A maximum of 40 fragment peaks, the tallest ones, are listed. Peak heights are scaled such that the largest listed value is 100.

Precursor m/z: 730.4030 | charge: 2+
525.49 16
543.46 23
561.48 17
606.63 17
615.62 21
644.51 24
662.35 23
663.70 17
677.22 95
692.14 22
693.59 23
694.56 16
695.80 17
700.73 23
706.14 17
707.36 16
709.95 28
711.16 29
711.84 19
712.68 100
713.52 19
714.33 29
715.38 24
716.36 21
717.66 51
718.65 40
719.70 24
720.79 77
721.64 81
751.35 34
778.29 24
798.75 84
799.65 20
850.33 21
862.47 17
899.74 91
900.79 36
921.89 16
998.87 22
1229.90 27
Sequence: TESGSVTPGTVALLK
Match confidence: highly likely
PTMs: none | Molecular formula: C63H110N16O23 | Backbone bonds with an ion: 5 of 14 | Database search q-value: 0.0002 | Neutral mass: 1458.791 Da
What each peak is:
y6	644.51
y8 +PG	798.75
y9 +T	899.74
y10 +V	998.87
y13 +SGS	1229.90
y13^2	615.62
b6	561.48
b7 +T	662.35
y5-H2O	525.49
y5 or b6-H2O	543.46
parent-H2O^2	721.64
y8 iso1	799.65
y9 iso1	900.79

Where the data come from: The sample material stems from Selaginella moellendorffii. Sample conditions: run type: fraction series; material: green tissue; extract: native protein extract, size exclusion chromatography; fraction: SEC fraction 06. Digest: trypsin. Which instrument? Orbitrap Fusion Lumos. MS2 resolution: low (0.5 m/z tolerance).